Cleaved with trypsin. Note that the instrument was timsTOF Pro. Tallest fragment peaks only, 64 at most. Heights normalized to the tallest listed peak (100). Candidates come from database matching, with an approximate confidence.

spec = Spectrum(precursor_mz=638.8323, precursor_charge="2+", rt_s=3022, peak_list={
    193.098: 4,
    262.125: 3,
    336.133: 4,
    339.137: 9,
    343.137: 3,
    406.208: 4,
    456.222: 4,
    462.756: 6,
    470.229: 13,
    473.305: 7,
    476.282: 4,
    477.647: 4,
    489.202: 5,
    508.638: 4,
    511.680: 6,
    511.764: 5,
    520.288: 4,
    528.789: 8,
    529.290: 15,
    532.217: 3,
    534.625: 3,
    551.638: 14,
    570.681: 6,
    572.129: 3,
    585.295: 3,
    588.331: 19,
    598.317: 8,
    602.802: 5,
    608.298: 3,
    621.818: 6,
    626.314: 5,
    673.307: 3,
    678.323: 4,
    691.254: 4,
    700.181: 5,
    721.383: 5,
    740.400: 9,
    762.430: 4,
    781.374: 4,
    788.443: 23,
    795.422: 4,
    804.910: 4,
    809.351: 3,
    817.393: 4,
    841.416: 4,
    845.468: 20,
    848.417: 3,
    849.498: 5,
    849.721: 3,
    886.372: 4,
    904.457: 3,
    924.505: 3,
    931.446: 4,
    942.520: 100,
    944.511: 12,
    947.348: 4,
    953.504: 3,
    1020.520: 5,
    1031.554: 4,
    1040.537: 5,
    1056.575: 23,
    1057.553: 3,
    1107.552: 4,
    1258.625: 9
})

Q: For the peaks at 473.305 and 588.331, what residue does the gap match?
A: The gap amounts to 115.026; the matching residue is aspartate (D) at residue mass 115.027.

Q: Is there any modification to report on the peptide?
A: No, there is none to report.

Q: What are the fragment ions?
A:
193.098,a2
462.756,y10-H2O(2+)
473.305,y5
489.202,b5
528.789,y11(2+)
588.331,y6
788.443,y8
845.468,y9
924.505,y10-H2O
942.520,y10
1056.575,y11

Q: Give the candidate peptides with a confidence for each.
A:
1) GYNPGSIDGVLGK | 0.99